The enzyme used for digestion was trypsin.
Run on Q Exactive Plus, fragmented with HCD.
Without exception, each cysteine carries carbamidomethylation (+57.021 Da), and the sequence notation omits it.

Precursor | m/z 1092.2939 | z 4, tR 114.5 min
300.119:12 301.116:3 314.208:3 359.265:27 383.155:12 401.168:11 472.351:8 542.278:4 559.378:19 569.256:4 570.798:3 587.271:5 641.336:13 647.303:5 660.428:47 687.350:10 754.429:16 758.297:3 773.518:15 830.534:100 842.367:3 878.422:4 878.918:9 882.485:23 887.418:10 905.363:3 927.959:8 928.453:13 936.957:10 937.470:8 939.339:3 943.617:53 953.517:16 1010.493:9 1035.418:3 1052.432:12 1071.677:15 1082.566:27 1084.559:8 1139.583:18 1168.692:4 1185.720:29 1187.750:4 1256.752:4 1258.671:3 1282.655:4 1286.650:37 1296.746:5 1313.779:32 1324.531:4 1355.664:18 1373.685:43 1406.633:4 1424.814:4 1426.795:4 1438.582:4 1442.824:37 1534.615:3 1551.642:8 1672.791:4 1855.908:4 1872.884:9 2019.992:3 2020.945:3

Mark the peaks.
300.119 = int(PSD), 301.116 = int(DNA), 314.208 = int(SIL), 359.265 = y3+, 401.168 = int(PSDT), 472.351 = y4+, 542.278 = b4+, 559.378 = y5+, 641.336 = b5+, 647.303 = int(PSDTVF), 660.428 = y6+, 687.350 = b12++, 754.429 = b6+, 773.518 = y7+, 830.534 = y8+, 878.422 = b16-H2O++, 878.918 = b16-NH3++, 882.485 = b7+, 887.418 = b16++, 927.959 = b17-H2O++, 928.453 = b17-NH3++, 936.957 = b17++, 943.617 = y9+, 953.517 = b8+, 1010.493 = b18++, 1071.677 = y10+, 1082.566 = b9+, 1139.583 = b10+, 1168.692 = y11-NH3+, 1185.720 = y11+, 1256.752 = y12+, 1286.650 = b11+, 1296.746 = y13-NH3+, 1313.779 = y13+, 1355.664 = b12-H2O+, 1373.685 = b12+, 1424.814 = y14-H2O+, 1442.824 = y14+, 1672.791 = b15+, 1855.908 = b17-NH3+, 1872.884 = b17+, 2019.992 = b18+

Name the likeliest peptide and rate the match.
IYQHVLQAEGFSPSDTVFFDDNADNIEGANQLGITSILVK
Estimated confidence: confident